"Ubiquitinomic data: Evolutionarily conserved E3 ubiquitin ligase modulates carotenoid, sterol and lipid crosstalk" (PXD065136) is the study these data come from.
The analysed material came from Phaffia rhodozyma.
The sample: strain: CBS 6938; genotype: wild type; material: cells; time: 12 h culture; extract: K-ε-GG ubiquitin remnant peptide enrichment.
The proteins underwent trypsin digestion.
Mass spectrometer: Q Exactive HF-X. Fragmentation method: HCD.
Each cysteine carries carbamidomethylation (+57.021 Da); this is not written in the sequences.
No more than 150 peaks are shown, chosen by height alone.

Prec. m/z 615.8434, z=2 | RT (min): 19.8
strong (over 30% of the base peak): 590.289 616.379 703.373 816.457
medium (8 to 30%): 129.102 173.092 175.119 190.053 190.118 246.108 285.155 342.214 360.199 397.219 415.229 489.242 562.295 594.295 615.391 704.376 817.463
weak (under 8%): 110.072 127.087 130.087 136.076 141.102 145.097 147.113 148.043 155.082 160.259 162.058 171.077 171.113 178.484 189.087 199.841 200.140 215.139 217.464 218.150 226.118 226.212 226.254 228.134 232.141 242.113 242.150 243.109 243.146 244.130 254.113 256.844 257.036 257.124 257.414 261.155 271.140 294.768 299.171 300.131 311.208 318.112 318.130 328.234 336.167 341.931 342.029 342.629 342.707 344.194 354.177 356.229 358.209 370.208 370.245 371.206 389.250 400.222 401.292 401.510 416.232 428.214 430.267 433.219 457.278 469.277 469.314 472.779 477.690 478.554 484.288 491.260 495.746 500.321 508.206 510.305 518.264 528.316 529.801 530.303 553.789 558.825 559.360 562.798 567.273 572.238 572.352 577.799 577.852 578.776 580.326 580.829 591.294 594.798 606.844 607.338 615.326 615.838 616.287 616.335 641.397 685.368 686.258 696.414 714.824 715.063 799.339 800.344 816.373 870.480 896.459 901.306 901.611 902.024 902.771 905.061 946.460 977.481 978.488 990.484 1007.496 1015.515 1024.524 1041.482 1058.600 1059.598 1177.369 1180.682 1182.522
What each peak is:
175.119 → y1
232.141 → y2
360.199 → y3
489.242 → y4
590.289 → y5
703.373 → y6
816.457 → y7
1058.600 → y8
529.801 → y8++
580.326 → y9++
173.092 → b2
415.229 → b3
528.316 → b4
641.397 → b5
685.368 → y6-H2O
400.222 → y7-NH3++
155.082 → b2-H2O
397.219 → b3-H2O
510.305 → b4-H2O
145.097 → a2
500.321 → a4
606.844 → precursor-H2O++
215.139 → internal LT
328.234 → internal K(gg)I-CO
344.194 → internal TK(gg)
356.229 → internal K(gg)I
457.278 → internal TK(gg)I
469.314 → internal K(gg)IL
416.232 → b3 13C
530.303 → y8++ 13C
580.829 → y9++ 13C
591.294 → y5 13C
704.376 → y6 13C
817.463 → y7 13C
1059.598 → y8 13C
Matches:
1. ATK(gg)ILTEQGR - secure
Modifications: a diglycine remnant of ubiquitin on K3
Mass error: -0.4 ppm
Bonds covered: 9 of 9
Observed mass: 1229.672 Da
Order taken from the database: none